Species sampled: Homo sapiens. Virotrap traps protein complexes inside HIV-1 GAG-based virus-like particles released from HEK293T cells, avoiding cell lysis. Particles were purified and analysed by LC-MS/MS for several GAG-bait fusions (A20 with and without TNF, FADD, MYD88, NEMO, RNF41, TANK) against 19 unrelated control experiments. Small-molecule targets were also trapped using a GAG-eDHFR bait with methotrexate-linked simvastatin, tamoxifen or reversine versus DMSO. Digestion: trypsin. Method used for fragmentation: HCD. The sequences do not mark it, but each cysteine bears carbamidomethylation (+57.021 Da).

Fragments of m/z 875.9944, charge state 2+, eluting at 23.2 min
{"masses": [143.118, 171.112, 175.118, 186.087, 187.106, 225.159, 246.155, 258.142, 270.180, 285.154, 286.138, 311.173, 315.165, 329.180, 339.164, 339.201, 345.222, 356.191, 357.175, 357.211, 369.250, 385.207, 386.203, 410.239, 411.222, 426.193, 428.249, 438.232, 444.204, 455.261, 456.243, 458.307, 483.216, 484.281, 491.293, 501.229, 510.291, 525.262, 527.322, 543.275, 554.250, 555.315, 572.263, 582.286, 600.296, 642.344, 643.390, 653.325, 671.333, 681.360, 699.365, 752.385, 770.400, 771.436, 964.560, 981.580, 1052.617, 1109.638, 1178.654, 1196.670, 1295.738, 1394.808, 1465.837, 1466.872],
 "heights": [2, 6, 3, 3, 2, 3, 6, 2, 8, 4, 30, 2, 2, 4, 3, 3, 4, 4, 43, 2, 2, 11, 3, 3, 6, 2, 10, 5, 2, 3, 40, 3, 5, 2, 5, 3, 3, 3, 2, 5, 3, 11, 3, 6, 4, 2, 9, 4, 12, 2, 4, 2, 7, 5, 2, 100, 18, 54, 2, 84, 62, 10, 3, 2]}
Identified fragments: {"y1 +R": 175.118, "y2 +A": 246.155, "y3 +V": 345.222, "y4 +L": 458.307, "y6 +GQ": 643.390, "y9 +PLQ": 981.580, "y9^2": 491.293, "y10 +A": 1052.617, "y11 +G": 1109.638, "y12 +S": 1196.670, "y13 +V": 1295.738, "y14 +V": 1394.808, "y15 +A": 1465.837, "b3 +AN[Deamidated]V": 286.138, "b4 +A": 357.175, "b5 +V": 456.243, "b6 +V": 555.315, "b7 +S": 642.344, "b8 +G": 699.365, "b9 +A": 770.400, "y9-NH3": 964.560, "y12-H2O": 1178.654, "b4-H2O": 339.164, "b5-H2O": 438.232, "b8-H2O": 681.360, "b9-H2O": 752.385, "a3": 258.142, "a4": 329.180, "a5": 428.249, "VA-CO internal": 143.118, "VA internal": 171.112, "QG internal": 186.087, "VS internal": 187.106, "VAV internal": 270.180, "VSGA internal": 315.165, "PLQ internal": 339.201, "AVVS internal": 357.211, "VAVV internal": 369.250, "N[Deamidated]VAV internal": 385.207, "APLQ internal": 410.239}
Ranking:
1. AN[Deamidated]VAVVSGAPLQGQLVAR, probability 0.98
Modifications: deamidation on N2 | Molecular formula: C76H131N23O24 | Calculated mass: 1749.9737 Da | Precursor mass error: +0.3 ppm | Bond coverage: 12 of 17 | Neutral mass: 1749.974 Da